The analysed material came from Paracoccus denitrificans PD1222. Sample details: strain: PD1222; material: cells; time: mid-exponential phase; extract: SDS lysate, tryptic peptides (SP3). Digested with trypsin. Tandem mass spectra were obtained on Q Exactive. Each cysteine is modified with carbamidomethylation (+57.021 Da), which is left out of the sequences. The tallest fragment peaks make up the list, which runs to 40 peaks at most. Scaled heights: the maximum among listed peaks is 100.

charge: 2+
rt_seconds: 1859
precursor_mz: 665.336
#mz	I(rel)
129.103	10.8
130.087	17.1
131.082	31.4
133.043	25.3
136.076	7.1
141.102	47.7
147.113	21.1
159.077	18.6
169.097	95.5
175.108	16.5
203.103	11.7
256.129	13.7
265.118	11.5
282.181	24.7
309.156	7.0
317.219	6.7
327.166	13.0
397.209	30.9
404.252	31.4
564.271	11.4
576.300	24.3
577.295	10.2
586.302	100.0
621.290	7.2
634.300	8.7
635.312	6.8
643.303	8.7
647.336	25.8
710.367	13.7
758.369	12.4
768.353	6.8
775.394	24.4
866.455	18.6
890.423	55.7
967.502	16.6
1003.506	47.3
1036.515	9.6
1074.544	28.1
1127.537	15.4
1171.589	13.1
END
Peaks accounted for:
147.113,y1 +K
317.219,y3 +GI
404.252,y4 +S
576.300,y6 +GD
647.336,y7 +A
775.394,y8 +Q
890.423,y9 +D
1003.506,y10 +L
1074.544,y11 +A
1171.589,y12 +P
586.302,y12 2+
159.077,b2 +SA
256.129,b3 +P
327.166,b4 +A
129.103,y1-H2O
130.087,y1-NH3
758.369,y8-NH3
577.295,y12-H2O 2+
309.156,b4-H2O
131.082,a2
141.102,int(AP-CO)
169.097,int(AP)
282.181,int(PAL)
397.209,int(PALD)
Proposed peptide: SAPALDQAGDSGIK
Confidence: 0.99
Mods: none
Formula: C55H92N16O22
Intensity explained: 78%
Precursor neutral mass: 1328.657 Da
Likely co-fragmented peptide: TTCTGVEMFRK, charge 2, m/z 665.32; its peaks: b2 203.103, y5 710.367, y7 866.455, y8 967.502, y9 1127.537